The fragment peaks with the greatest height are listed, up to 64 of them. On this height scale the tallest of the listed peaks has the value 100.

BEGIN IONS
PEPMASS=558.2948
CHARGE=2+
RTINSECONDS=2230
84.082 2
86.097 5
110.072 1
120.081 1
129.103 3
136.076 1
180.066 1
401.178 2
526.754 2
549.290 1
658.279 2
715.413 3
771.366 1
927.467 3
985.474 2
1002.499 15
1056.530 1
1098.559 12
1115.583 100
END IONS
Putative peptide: REDEQIRGI
Assignment confidence: probable
Modifications: none
Formula: C45H78N16O17
Calculated mass: 1114.5731 Da
Error: +1.8 ppm
Explained intensity: 74%
Bond coverage: 4 of 8
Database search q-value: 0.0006
Source protein: Elongation factor-like GTPase 1 (EFL1, Q7Z2Z2)
Protein's organism: Homo sapiens
Fragment assignments: 86.10 -> L/I immonium, 401.18 -> b3, 549.29 -> prec-H2O++, 658.28 -> b5, 715.41 -> y6, 771.37 -> b6, 927.47 -> b7, 1115.58 -> prec

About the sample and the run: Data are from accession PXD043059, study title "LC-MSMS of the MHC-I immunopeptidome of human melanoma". Sample organism: Homo sapiens. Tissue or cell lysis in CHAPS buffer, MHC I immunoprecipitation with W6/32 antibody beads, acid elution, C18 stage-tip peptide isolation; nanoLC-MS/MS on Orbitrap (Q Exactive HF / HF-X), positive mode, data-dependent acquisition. Recorded for this sample: extract: MHC class I immunoprecipitated peptides. No protease was used to prepare these peptides.